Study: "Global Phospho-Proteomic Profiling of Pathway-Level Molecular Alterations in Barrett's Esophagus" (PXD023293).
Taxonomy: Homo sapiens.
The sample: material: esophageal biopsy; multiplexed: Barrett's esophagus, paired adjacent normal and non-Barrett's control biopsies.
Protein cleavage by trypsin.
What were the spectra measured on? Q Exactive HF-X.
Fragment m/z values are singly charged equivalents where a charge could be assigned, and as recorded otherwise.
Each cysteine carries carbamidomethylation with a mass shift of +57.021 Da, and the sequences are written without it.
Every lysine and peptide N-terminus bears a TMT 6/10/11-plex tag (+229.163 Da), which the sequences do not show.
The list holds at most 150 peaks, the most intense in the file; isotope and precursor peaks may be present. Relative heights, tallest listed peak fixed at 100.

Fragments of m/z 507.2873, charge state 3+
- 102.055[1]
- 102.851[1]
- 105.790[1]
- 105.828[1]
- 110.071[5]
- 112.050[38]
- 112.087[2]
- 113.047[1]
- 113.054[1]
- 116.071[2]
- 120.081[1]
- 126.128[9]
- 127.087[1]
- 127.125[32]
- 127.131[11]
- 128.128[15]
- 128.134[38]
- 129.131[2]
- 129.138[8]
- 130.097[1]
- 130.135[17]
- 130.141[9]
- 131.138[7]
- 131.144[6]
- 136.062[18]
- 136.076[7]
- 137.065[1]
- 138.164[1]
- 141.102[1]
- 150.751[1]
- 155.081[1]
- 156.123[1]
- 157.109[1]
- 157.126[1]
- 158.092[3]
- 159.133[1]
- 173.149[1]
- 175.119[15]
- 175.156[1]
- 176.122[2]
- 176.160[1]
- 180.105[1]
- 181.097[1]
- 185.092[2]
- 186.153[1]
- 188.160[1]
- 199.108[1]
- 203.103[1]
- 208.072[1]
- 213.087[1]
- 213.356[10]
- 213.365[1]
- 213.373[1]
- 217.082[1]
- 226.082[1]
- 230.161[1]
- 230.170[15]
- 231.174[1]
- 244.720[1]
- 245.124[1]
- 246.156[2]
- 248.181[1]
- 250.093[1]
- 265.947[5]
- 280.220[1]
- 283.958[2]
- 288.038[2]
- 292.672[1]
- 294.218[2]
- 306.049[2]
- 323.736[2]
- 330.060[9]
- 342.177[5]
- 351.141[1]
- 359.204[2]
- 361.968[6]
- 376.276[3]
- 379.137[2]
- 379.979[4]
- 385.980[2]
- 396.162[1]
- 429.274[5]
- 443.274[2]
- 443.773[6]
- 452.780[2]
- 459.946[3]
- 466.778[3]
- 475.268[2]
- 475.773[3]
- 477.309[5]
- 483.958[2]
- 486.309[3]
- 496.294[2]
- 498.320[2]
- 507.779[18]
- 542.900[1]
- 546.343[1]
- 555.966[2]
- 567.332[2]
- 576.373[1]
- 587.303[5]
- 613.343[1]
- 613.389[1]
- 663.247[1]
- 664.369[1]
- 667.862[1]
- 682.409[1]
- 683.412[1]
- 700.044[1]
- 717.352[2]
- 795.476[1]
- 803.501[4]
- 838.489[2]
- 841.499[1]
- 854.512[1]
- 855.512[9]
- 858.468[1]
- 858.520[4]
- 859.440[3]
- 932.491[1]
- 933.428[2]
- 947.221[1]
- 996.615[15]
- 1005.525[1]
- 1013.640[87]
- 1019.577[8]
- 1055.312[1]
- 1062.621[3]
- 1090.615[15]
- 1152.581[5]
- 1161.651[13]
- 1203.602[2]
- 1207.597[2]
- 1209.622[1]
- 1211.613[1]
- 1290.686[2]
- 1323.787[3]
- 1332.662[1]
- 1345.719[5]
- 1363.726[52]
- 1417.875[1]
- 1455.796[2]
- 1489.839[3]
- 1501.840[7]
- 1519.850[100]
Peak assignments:
| m/z | ion |
|---|---|
| 175.119 | y1 +R |
| 359.204 | y3 +PS |
| 180.105 | y3^2+ |
| 717.352 | y7 |
| 933.428 | y9 +SE |
| 294.218 | b1^2+ +K |
| 803.501 | b3 +SE |
| 466.778 | b4^2+ +E |
| 1019.577 | b5 +S |
| 1090.615 | b6 +A |
| 1161.651 | b7 +A |
| 157.109 | y1-H2O |
| 158.092 | y1-NH3 |
| 245.124 | y2-NH3 |
| 342.177 | y3-NH3 |
| 664.369 | b9-H2O^2+ |
| 1062.621 | a6 |
| 1519.850 | prec |
| 102.055 | imm. E |
| 112.087 | imm. R-NH3 |
| 230.170 | intact tag |
| 126.128 | reporter |
| 127.125 | reporter |
| 127.131 | reporter |
| 128.128 | reporter |
| 128.134 | reporter |
| 129.131 | reporter |
| 129.138 | reporter |
| 130.135 | reporter |
| 130.141 | reporter |
| 131.138 | reporter |
| 131.144 | reporter |
| 176.122 | y1 M+1 |
| 231.174 | intact tag M+1 |
Candidate: KSEESAAPSR
Estimated probability: 90%
Modifications: only the fixed ones | Explained intensity: 45% | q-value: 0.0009 | Source protein: Tyrosine-protein kinase ABL2 (ABL2, P42684) | Protein's organism: Homo sapiens